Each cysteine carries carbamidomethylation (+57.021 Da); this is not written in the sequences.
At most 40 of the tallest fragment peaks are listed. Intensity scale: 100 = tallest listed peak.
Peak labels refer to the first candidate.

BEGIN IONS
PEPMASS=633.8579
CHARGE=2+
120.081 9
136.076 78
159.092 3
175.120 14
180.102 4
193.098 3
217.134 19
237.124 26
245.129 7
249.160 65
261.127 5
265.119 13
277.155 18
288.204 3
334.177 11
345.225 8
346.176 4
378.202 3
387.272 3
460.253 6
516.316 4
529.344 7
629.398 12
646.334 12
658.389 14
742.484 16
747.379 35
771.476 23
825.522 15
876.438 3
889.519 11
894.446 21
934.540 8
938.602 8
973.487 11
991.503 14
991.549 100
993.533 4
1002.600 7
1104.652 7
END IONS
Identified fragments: 136.076 (imm Y) | 237.124 (a2+) | 742.484 (y6+) | 825.522 (y7-CH4SO+) | 175.120 (y1+) | 265.119 (b2+) | 629.398 (y5+) | 889.519 (y7+) | 938.602 (y8-CH4SO+) | 1002.600 (y8+) | 516.316 (y4+) | 288.204 (y2+) | 387.272 (y3+) | 378.202 (b3+)
Hits:
* TYIM[Oxidation]ILEVLR [0.99]
Theoretical neutral mass: 1265.7053 Da
Error: -3.2 ppm
Backbone bonds with an ion: 8 of 9
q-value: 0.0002
Species: Sordaria macrospora
Observed mass: 1265.701 Da
Order not fixed by the main ion series: T1-Y2

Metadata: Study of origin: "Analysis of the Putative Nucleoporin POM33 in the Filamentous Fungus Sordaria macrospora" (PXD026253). The sample originates from Sordaria macrospora. Experimental condition: material: mycelium; medium: biomalt maize medium (BMM), liquid; time: 3 days growth; extract: anti-TagRFP-T pulldown, in-gel tryptic digest. The protein sample was treated with trypsin for digestion. Acquisition instrument: Q Exactive HF. Fragments with a clear isotope pattern were recalculated as singly charged ions.